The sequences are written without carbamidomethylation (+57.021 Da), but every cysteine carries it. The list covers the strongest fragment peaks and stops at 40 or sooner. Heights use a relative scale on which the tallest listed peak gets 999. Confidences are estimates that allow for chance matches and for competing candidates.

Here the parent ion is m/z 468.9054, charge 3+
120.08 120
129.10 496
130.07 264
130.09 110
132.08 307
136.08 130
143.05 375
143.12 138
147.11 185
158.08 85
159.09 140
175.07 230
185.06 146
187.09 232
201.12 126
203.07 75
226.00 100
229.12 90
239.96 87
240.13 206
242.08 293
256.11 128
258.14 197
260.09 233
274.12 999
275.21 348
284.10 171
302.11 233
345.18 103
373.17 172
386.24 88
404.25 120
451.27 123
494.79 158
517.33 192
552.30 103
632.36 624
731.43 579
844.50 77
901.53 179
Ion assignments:
274.12 → a2
632.36 → y5
731.43 → y6
129.10 → y1-18
275.21 → y2
242.08 → int DSG-18
302.11 → b2
260.09 → int DSG
175.07 → int DS-28
240.13 → int EK-18
258.14 → int EK
517.33 → y4
147.11 → y1
901.53 → y8
373.17 → int DSGL
284.10 → b2-18
494.79 → y9(2+)
185.06 → int DS-18
159.09 → imm(W)
201.12 → int DI-28
451.27 → y8(2+)
404.25 → y3
130.09 → y1-17
552.30 → y10(2+)
229.12 → int DI
386.24 → y3-18
844.50 → y7
203.07 → int DS
Proposed peptide: DWDSGLVDIEKK
How sure: 99%
Mods: none
Chemical formula: C62H97N15O22
Theoretical neutral mass: 1403.6933 Da
Observed mass: 1403.694 Da

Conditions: Source species: Homo sapiens. The sample: material: saphenous vein tissue; clinical group: varicose vein; extract: 4 M guanidine hydrochloride extract. The peptide ions were fragmented by HCD.